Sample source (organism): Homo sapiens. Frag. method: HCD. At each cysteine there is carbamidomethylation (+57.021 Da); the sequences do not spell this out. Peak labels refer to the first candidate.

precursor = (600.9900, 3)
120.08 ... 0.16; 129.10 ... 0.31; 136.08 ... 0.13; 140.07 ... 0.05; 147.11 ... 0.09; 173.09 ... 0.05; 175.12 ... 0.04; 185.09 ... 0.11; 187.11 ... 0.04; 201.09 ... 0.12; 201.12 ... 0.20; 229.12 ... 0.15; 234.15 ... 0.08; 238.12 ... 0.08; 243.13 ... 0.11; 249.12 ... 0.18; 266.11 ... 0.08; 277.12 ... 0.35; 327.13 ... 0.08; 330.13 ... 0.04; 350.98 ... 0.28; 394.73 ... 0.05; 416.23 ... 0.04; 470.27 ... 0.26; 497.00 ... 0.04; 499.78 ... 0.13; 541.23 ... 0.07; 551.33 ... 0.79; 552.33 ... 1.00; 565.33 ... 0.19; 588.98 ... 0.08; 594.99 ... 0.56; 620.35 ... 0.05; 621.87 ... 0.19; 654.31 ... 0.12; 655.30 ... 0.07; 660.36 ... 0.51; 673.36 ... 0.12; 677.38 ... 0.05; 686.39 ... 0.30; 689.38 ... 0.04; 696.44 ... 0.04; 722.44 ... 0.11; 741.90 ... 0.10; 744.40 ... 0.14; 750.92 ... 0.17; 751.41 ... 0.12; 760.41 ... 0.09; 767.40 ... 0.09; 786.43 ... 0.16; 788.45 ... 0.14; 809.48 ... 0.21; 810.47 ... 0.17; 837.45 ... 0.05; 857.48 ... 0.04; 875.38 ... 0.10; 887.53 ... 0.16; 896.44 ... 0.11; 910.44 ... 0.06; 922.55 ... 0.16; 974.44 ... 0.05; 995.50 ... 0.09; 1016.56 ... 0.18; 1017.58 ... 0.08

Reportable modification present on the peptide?
No reportable modification.

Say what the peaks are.
129.10 y1-H2O
147.11 y1
234.15 y2
330.13 int AEE
394.73 y7++
499.78 y9-H2O++
541.23 b5-H2O
565.33 y10++
594.99 p-H2O+++
621.87 y11++
654.31 b6-H2O
655.30 b6-NH3
660.36 y6
677.38 y12-H2O++
686.39 y12++
741.90 y13-H2O++
750.92 y13++
767.40 b7-H2O
786.43 y14++
788.45 y7
887.53 y8
896.44 b8-H2O
995.50 b9-H2O
1016.56 y9

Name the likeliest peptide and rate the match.
QTAEELLEVKPSELSK, probability 99%

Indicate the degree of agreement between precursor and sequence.
Calc. m/z 600.9912, error -1.9 ppm.

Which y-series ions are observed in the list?
y1, y2, y6, y7, y8, y9, y10, y11, y12, y13 and y14.

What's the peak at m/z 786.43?
m/z 786.43 = y14++; the last 14 residues (AEELLEVKPSELSK), charge 2+.

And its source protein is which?
DNA repair protein RAD51 homolog 3 (RAD51C, O43502), residues 33 to 48.